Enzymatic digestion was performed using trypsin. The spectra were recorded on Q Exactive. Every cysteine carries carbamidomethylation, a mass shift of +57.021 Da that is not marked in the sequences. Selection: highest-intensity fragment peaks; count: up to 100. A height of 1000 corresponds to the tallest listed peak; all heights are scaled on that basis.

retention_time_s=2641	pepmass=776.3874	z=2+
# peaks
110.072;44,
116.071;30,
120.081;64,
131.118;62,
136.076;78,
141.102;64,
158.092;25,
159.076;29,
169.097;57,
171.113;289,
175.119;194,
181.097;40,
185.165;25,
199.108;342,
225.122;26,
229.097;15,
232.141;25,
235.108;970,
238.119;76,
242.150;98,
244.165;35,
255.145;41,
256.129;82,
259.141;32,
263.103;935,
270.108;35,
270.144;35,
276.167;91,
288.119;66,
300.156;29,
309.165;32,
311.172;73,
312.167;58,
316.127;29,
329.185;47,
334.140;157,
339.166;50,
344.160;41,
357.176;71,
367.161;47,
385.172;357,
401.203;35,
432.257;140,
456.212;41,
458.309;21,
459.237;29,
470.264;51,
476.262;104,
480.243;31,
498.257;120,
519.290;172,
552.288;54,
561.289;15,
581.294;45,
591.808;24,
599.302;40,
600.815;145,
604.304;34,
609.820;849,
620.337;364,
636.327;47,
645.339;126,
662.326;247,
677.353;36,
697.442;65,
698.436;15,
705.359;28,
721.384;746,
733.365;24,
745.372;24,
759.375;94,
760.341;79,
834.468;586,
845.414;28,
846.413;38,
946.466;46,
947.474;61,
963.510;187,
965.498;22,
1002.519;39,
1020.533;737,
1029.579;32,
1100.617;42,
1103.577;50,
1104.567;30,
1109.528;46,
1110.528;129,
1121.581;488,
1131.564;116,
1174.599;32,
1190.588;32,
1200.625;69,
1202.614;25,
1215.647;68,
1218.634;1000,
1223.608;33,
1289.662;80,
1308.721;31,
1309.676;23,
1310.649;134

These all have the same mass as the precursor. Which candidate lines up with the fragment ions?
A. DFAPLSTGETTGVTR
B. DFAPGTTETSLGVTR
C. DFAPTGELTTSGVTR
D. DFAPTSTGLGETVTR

C (DFAPTGELTTSGVTR). Counting the matched b and y ions gives 11 for A, 12 for B, 17 for C and 11 for D.

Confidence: high, 99%
Marked peaks:
Imm-F	120.08
AP-CO internal	141.10
y(1)-NH3	158.09
TG internal	159.08
AP internal	169.10
PT-CO internal	171.11
y(1)	175.12
PT-H2O internal	181.10
PT internal	199.11
a(2)	235.11
PTG-H2O internal	238.12
PTG internal	256.13
y(2)-NH3	259.14
b(2)	263.10
TGE-H2O internal	270.11
APT internal	270.14
y(2)	276.17
TGE internal	288.12
GEL internal	300.16
b(3)-H2O	316.13
b(3)	334.14
PTGE internal	385.17
TGEL internal	401.20
y(4)	432.26
PTGEL internal	498.26
y(5)	519.29
y(11)-H2O++	552.29
y(11)++	561.29
PTGELT internal	599.30
y(12)-H2O++	600.82
y(12)++	609.82
y(6)	620.34
y(13)++	645.34
y(7)	721.38
y(8)	834.47
y(9)	963.51
y(10)-H2O	1002.52
y(10)	1020.53
y(11)-H2O	1103.58
y(11)	1121.58
y(12)-H2O	1200.63
y(12)	1218.63
y(13)	1289.66